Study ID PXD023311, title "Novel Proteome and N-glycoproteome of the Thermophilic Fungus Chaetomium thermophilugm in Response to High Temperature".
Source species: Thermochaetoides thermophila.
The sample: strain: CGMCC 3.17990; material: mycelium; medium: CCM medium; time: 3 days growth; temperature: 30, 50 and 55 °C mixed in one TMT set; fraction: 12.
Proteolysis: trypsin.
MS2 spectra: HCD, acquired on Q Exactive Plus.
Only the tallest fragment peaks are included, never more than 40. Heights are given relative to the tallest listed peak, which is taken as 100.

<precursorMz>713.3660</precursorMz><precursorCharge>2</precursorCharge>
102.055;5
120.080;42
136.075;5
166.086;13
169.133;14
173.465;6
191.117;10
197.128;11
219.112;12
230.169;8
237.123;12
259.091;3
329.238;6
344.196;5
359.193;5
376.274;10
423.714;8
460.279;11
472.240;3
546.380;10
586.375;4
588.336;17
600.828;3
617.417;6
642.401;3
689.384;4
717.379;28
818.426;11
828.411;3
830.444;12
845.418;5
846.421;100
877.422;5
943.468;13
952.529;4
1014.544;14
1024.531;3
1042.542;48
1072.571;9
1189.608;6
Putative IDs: {"(tmt)-VMQEEPVFAF": "very high"}
Modified residues: a TMT 6/10/11-plex tag on the N-terminus
Formula: C64[13C]4H101N12[15N]O18S
Theoretical neutral mass: 1424.7213 Da
Intensity explained: 78%
Bond coverage: 9 of 9
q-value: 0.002
From protein: Glutaminase-like protein (CTHT_0062180, G0SE26)
Organism: Chaetomium thermophilum
Neutral mass: 1424.717 Da
Specificity: one end was not made by the enzyme
Peak identities:
ion	m/z
b5	846.42
b7	1042.54
imm. F	120.08
b4	717.38
b3	588.34
internal PV-CO	169.13
a7	1014.54
b6	943.47
y1	166.09
y2	237.12
y2-H2O	219.11
a5	818.43
internal PV	197.13
b2	460.28
tag ion	230.17
b1	329.24
b8	1189.61
internal PVF	344.20
imm. E	102.06
a4	689.38
b5-H2O	828.41
internal EE	259.09
b7-H2O	1024.53